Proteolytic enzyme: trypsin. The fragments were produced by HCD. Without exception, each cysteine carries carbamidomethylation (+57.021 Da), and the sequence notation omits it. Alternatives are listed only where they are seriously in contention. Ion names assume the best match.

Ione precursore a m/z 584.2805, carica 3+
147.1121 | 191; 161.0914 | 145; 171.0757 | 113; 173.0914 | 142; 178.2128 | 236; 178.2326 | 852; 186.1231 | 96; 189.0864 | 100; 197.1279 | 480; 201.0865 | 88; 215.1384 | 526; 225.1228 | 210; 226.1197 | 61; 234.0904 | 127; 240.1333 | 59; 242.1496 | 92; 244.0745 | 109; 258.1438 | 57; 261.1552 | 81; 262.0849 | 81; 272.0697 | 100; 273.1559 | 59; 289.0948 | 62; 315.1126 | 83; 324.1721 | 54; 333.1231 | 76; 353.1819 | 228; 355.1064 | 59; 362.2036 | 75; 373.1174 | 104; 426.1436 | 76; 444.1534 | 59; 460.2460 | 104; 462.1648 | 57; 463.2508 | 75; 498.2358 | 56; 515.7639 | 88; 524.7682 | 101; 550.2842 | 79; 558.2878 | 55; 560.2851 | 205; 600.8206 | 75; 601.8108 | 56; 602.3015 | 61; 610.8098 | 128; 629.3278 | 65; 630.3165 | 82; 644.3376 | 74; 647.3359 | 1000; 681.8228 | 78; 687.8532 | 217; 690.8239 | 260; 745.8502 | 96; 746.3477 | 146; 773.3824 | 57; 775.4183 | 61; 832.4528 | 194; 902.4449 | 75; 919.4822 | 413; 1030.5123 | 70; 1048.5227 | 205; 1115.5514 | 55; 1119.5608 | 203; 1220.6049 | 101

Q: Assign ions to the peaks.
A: y1 147.11 | y3 362.20 | y4 463.25 | y5 550.28 | y6 647.34 | y6^2+ 324.17 | y8 832.45 | y9 919.48 | y9^2+ 460.25 | y10 1048.52 | y10^2+ 524.77 | y11 1119.56 | y11^2+ 560.29 | y12 1220.60 | y12^2+ 610.81 | y13^2+ 690.82 | y2-NH3 258.14 | y3-NH3^2+ 173.09 | y6-H2O 629.33 | y6-NH3 630.32 | y10-H2O 1030.51 | y10-H2O^2+ 515.76 | y12-H2O^2+ 601.81 | y12-NH3^2+ 602.30 | y13-H2O^2+ 681.82 | y14-H2O^2+ 745.85 | y14-NH3^2+ 746.35 | b2-H2O 225.12 | b3-H2O 353.18 | a2 215.14 | int(ST-CO) 161.09 | int(ST-H2O) 171.08 | int(GK) 186.12 | int(ST) 189.09 | int(AE) 201.09 | int(CT-CO) 234.09 | int(LQ) 242.15 | int(CT-H2O) 244.07 | int(CT) 262.08 | int(SGK) 273.16 | int(QC) 289.09 | int(CTA-H2O) 315.11 | int(CTA) 333.12 | int(CTAE) 462.16

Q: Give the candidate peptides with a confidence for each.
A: ELQCTAESGKPSTSQK
Match probability: 99%